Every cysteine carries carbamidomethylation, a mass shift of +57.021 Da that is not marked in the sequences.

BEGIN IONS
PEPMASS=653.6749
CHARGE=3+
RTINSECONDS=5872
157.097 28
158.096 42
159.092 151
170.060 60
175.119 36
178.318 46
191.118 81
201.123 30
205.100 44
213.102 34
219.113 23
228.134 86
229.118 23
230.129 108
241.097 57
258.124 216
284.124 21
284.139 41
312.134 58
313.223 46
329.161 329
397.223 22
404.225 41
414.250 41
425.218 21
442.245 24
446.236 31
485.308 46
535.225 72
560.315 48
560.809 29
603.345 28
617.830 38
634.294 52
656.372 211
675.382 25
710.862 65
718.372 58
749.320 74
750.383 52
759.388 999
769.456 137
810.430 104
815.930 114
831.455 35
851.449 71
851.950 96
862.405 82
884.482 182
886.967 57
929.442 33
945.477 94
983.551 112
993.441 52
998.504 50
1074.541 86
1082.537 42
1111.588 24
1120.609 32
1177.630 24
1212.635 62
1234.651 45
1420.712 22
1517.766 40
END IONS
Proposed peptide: WAALPGEGGHVDLPLSSPR [0.99]
Chemical formula: C88H135N25O26 | Calculated monoisotopic mass: 1958.0010 Da | Intensity explained: 66% | Bonds covered: 14 of 18 | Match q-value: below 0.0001 | Observed mass: 1958.003 Da
Assignments: 159.092 imm. W; 175.119 y1; 201.123 LS internal; 229.118 DL internal; 230.129 a2; 258.124 b2; 284.124 PGE internal; 329.161 b3; 414.250 a4; 442.245 b4; 446.236 y4; 535.225 PGEGGH internal; 560.809 y10++; 617.830 y12++; 656.372 y6; 710.862 y14++; 750.383 y15-H2O++; 759.388 y15++; 769.456 y7; 815.930 y16++; 851.449 y17++; 851.950 y17++ 13C; 884.482 y8; 886.967 y18++; 983.551 y9; 1120.609 y10; 1177.630 y11; 1234.651 y12; 1420.712 y14; 1517.766 y15

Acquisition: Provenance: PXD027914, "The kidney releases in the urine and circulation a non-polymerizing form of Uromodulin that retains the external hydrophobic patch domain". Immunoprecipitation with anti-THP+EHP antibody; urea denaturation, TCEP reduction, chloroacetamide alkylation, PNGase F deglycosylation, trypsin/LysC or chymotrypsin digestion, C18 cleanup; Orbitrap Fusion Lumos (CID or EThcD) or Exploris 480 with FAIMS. Recorded for this sample: organism: Homo sapiens; method: Orbitrap Fusion Lumos, trypsin digest, EThcD. Digestion: trypsin. Ions fragmented via HCD.